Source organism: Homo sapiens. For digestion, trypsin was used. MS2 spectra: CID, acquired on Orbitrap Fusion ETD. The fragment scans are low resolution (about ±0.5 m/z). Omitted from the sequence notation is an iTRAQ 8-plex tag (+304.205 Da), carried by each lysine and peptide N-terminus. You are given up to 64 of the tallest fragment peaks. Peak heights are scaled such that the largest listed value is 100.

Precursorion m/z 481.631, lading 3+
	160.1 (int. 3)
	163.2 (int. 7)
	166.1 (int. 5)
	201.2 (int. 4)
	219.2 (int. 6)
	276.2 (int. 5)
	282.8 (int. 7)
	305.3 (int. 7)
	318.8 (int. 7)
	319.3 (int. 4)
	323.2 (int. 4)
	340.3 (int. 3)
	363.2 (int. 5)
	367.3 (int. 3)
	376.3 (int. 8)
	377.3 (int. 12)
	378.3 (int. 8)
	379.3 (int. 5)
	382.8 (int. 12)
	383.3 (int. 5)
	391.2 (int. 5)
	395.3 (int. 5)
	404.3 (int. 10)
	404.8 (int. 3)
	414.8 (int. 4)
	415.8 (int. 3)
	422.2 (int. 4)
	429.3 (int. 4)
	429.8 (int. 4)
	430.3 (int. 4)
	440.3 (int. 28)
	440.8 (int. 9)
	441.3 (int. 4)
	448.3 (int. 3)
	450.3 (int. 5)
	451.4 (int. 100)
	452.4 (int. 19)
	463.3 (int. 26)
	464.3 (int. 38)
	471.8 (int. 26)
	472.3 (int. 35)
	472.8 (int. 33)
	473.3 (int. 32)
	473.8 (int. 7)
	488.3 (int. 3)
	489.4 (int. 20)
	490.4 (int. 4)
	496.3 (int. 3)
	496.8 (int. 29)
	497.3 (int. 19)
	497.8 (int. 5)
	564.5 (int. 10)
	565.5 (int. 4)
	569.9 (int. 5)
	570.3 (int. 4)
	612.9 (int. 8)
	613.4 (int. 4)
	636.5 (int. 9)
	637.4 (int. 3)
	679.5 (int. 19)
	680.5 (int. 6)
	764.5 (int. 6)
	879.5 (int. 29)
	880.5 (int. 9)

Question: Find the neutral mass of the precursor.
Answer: In daltons, 1441.871, from (m/z − 1.00728) × 3.

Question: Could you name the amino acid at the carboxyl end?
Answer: K, that is, lysine.

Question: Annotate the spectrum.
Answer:
- 376.3: b1
- 382.8: b4^2
- 404.3: y4^2
- 440.3: b5^2
- 451.4: y1
- 452.4: y1 13C
- 489.4: b2
- 490.4: b2 13C
- 496.8: b6^2
- 564.5: y2
- 565.5: y2 13C
- 636.5: b3
- 637.4: b3 13C
- 679.5: y3
- 680.5: y3 13C
- 764.5: b4
- 879.5: b5
- 880.5: b5 13C

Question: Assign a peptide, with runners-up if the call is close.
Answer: ALFQDIK (near certain)